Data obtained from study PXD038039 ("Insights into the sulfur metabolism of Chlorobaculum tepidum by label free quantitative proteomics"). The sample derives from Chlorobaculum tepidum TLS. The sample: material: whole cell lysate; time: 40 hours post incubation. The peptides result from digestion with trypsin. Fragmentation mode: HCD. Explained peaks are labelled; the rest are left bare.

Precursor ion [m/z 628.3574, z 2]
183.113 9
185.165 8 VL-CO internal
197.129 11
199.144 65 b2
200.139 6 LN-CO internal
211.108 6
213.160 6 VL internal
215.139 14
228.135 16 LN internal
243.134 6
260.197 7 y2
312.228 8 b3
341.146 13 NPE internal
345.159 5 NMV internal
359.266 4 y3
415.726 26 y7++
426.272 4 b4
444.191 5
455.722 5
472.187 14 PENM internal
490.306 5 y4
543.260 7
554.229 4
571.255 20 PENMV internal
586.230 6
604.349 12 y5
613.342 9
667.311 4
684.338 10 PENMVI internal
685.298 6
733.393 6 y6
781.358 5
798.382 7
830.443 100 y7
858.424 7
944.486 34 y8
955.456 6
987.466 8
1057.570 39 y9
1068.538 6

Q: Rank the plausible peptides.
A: VVLNPENMVIK
Certainty: firm
Also possible: n/a

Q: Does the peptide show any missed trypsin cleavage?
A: No site was missed.

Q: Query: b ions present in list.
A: b2, b3 and b4.

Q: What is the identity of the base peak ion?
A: The peak at m/z 830.443 is the ion y7, which here means the last 7 residues (PENMVIK), charge 1+.